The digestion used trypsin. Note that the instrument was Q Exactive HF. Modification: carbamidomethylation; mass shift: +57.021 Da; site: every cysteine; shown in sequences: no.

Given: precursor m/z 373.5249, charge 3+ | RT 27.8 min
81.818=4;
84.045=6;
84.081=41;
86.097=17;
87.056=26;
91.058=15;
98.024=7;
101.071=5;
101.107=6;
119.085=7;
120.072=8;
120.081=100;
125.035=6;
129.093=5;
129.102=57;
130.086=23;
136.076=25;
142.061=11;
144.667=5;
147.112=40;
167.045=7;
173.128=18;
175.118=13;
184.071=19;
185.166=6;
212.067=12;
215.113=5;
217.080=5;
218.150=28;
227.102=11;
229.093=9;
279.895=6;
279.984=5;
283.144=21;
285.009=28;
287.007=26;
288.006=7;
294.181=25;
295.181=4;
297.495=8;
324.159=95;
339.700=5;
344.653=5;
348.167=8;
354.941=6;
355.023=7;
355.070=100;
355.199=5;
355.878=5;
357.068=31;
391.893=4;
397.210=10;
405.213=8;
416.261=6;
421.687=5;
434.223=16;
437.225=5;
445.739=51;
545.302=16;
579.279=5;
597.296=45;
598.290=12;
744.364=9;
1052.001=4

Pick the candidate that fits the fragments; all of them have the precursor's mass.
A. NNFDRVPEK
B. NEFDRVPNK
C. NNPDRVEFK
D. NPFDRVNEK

Select C (NNPDRVEFK). A count of matched b and y ions gives 3 for A, 1 for B, 6 for C and 1 for D.

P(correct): 99%
Peak assignments: y1+ at 147.112, y2+ at 294.181, y5++ at 339.700, y6++ at 397.210, y7++ at 445.739, y7+++ at 297.495, b2+ at 229.093, y1-H2O+ at 129.102, y1-NH3+ at 130.086, y3-H2O+ at 405.213, y7-NH3++ at 437.225, b2-NH3+ at 212.067, a1+ at 87.056, internal PDRVE at 597.296, internal PDRVEF at 744.364, Imm-E-H2O at 84.045, Imm-K-NH3 at 84.081, Imm-K at 101.107, Imm-F at 120.081